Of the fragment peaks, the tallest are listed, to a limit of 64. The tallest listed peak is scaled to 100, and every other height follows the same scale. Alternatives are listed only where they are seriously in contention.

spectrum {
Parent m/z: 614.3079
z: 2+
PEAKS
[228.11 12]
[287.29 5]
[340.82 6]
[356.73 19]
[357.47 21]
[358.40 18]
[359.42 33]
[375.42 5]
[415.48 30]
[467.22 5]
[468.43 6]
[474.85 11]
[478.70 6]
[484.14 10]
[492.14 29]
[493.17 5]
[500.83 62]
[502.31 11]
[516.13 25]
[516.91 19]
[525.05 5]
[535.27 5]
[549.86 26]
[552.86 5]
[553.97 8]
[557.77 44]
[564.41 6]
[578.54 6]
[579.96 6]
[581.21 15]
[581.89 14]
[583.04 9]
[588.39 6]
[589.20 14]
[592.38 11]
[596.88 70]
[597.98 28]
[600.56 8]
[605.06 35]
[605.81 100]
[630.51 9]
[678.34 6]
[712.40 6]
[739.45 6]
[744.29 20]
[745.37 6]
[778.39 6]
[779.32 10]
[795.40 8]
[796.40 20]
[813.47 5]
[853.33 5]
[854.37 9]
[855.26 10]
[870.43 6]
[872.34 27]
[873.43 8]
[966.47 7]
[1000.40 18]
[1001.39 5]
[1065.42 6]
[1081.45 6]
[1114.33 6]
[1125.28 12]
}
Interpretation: INQQNNTGPNK
Confidence: secure, 99%
Molecular formula: C49H82N18O19 | Theoretical neutral mass: 1226.6004 Da | Precursor error: +0.7 ppm | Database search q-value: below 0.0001 | Protein: C2 domain-containing protein (BEMITA_LOCUS12019, A0A9P0AL41) | Observed mass: 1226.601 Da
Assigned peaks: 500.83 is y9^2, 557.77 is y10^2, 605.06 is prec-H2O^2, 872.34 is y8, 516.13 is y5, 744.29 is y7, 796.40 is b7-NH3, 1000.40 is y9, 581.21 is b5-NH3, 228.11 is b2, 855.26 is y8-NH3, 484.14 is b4, 854.37 is y8-H2O, 873.43 is y8 iso1, 795.40 is b7-H2O, 745.37 is y7 iso1, 870.43 is b8, 1081.45 is b10, 1114.33 is y10, 712.40 is b6, 467.22 is b4-NH3, 853.33 is b8-NH3, 813.47 is b7, 1001.39 is y9 iso1

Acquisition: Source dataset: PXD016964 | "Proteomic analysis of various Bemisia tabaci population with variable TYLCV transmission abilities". The analysed material came from Bemisia tabaci. Experimental condition: material: whole adult insects; medium: cotton seedlings. Cleavage enzyme: trypsin. Instrument for these spectra: LTQ Orbitrap Velos. Fragment masses are of low resolution, good to about 0.5 m/z.